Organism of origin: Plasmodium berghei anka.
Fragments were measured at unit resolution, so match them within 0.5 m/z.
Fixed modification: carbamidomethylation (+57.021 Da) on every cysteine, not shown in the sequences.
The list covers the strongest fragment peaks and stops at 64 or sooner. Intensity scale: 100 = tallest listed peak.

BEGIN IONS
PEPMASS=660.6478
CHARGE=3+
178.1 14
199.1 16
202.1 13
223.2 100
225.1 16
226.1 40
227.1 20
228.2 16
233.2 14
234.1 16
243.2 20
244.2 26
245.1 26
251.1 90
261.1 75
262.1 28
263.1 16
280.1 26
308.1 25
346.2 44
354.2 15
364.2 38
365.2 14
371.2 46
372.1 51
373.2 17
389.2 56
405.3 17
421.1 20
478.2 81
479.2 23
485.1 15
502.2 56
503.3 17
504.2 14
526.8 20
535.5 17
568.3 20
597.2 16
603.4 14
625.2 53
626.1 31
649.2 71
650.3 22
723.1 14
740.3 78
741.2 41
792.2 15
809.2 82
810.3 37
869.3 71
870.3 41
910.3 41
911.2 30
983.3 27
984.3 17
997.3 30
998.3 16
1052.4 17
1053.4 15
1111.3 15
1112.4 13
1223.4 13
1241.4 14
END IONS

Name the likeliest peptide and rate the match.
HILNFDENSTCFLQNK
Chance of being right: 0.99

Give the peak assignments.
223.2 (a2), 251.1 (b2), 261.1 (y2), 346.2 (b3-H2O), 364.2 (b3), 371.2 (y3-H2O or b6^2), 389.2 (y3), 405.3 (y6^2), 478.2 (b4), 479.2 (b4 iso1), 485.1 (y4-NH3), 502.2 (y4), 503.3 (y4 iso1), 526.8 (b9-H2O^2), 535.5 (b9^2), 597.2 (a5), 625.2 (b5), 649.2 (y5), 650.3 (y5 iso1), 723.1 (b6-NH3), 740.3 (b6), 741.2 (b6 iso1), 792.2 (y6-NH3), 809.2 (y6), 810.3 (y6 iso1), 869.3 (b7), 870.3 (b7 iso1), 910.3 (y7), 911.2 (y7 iso1), 983.3 (b8), 984.3 (b8 iso1), 997.3 (y8), 998.3 (y8 iso1), 1052.4 (b9-H2O), 1111.3 (y9), 1112.4 (y9 iso1)